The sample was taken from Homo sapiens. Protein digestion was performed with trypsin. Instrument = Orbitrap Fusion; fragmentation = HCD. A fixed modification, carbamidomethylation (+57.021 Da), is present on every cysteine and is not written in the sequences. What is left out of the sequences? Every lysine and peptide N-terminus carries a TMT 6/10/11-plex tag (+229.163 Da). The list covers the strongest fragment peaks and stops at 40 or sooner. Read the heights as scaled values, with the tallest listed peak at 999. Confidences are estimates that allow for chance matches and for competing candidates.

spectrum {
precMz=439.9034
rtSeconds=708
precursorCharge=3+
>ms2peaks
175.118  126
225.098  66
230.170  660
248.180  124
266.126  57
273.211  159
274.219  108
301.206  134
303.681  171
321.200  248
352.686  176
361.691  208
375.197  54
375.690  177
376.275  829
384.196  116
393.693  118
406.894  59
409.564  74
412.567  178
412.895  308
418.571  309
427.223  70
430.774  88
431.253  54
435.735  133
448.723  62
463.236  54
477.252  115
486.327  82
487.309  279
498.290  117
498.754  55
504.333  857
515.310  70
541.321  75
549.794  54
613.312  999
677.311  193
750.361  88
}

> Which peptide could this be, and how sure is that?
AM(ox)GGDHQK
Posterior probability: 99%

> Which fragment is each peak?
376.28 is y1 | 504.33 is y2 | 321.20 is y3²⁺ | 435.74 is y6²⁺ | 301.21 is b1 | 677.31 is b5 | 487.31 is y2-NH3 | 427.22 is y6-NH3²⁺ | 498.29 is b4-CH4SO | 613.31 is b5-CH4SO | 273.21 is a1 | 418.57 is parent-CH4SO³⁺ | 230.17 is intact tag

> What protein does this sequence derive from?
A-kinase anchor protein 12 (AKAP12, Q02952), residues 706 to 713.

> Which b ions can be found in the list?
b1 and b5.